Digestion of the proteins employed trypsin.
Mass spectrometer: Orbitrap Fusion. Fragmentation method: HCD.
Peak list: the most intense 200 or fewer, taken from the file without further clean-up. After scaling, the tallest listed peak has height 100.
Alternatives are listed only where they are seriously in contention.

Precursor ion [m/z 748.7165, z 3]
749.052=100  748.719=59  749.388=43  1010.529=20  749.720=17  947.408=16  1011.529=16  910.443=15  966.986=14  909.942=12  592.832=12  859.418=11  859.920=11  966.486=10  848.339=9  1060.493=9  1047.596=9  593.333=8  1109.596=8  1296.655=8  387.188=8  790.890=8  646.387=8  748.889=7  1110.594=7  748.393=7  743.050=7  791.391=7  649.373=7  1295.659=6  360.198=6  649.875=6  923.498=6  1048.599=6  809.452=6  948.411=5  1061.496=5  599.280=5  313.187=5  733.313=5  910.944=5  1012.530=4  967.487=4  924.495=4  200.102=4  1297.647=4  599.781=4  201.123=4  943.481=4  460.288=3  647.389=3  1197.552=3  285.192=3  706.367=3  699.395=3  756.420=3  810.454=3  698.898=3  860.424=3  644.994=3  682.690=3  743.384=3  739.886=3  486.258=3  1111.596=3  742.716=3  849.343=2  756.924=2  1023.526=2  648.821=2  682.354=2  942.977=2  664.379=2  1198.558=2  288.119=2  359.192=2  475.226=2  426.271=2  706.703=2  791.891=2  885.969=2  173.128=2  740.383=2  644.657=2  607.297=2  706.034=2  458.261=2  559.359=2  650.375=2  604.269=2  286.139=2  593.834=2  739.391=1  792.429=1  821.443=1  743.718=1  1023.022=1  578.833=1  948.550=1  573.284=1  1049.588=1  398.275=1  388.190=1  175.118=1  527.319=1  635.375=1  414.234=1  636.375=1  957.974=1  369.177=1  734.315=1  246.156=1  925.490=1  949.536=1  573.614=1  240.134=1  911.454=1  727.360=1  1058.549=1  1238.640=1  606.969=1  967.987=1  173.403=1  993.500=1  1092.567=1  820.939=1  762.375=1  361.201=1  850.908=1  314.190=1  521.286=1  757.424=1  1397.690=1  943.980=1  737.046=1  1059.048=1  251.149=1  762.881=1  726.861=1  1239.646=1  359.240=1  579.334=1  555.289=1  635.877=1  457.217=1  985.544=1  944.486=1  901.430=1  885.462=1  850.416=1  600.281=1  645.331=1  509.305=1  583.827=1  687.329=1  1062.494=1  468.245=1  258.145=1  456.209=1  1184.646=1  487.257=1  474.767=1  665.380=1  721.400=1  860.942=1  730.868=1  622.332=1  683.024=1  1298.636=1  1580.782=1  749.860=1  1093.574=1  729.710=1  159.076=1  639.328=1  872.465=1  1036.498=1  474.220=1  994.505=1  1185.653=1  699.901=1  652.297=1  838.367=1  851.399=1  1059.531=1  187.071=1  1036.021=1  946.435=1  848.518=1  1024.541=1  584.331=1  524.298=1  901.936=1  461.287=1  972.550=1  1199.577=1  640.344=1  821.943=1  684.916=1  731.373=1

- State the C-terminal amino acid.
  Arginine [R].

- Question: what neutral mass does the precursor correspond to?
  It is 2243.128 Da, since (m/z − 1.00728) × 3 gives that value.

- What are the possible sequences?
  GAAILTHGAGVVHLVDEEN[Deamidated]GQR (secure)

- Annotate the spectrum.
  prec^3+ 13C	749.052
prec^3+	748.719
prec^3+ 13C2	749.388
prec^3+ 13C3	749.720
y8	947.408
y17^2+ 13C	910.443
y18^2+ 13C	966.986
y17^2+	909.942
b13^2+	592.832
y16^2+	859.418
y16^2+ 13C	859.920
y18^2+	966.486
y7	848.339
y9	1060.493
b12	1047.596
b13^2+ 13C	593.333
y15^2+	790.890
y15^2+ 13C	791.391
b14^2+	649.373
y3	360.198
b14^2+ 13C	649.875
b12 13C	1048.599
y8 13C	948.411
y9 13C	1061.496
y10^2+	599.280
b4	313.187
y6	733.313
y17^2+ 13C2	910.944
y18^2+ 13C2	967.487
b3	200.102
y10^2+ 13C	599.781
b19^2+ 13C	943.481
y10	1197.552
a4	285.192
y20^3+ 13C	706.367
b16^2+	756.420
y16^2+ 13C2	860.424
y19^3+ 13C	682.690
prec-18^3+	742.716
y7 13C	849.343
b16^2+ 13C	756.924
y19^2+ 13C	1023.526
y19^3+	682.354
b19^2+	942.977
b7	664.379
y10 13C	1198.558
y4	475.226
b5	426.271
y20^3+ 13C2	706.703
y15^2+ 13C2	791.891
y20^3+	706.034
b14^2+ 13C2	650.375
y5	604.269
b13^2+ 13C2	593.834
b9	792.429
b17^2+ 13C	821.443
y19^2+	1023.022
a5	398.275
y1	175.118
b6	527.319
y18-17^2+	957.974
y6 13C	734.315
y13^2+ 13C	727.360
y20^2+	1058.549
y18^2+ 13C3	967.987
b17^2+	820.939
y14^2+	762.375
y3 13C	361.201
y16-17^2+	850.908
b4 13C	314.190
b16^2+ 13C2	757.424
b19^2+ 13C2	943.980
y20^2+ 13C	1059.048
internal-HL	251.149
y14^2+ 13C	762.881
y13^2+	726.861
y4-18	457.217
b19^2+ 13C3	944.486
y17-17^2+	901.430
b18^2+	885.462
y16-18^2+	850.416
y10^2+ 13C2	600.281
b6-18	509.305
b13-18^2+	583.827
y9 13C2	1062.494
b13	1184.646
b11^2+	474.767
b7 13C	665.380
b8	721.400
y19^3+ 13C2	683.024
y15	1580.782
y21^3+	729.710
b13 13C	1185.653
b13-18^2+ 13C	584.331
b12^2+	524.298
y17-17^2+ 13C	901.936
b17^2+ 13C2	821.943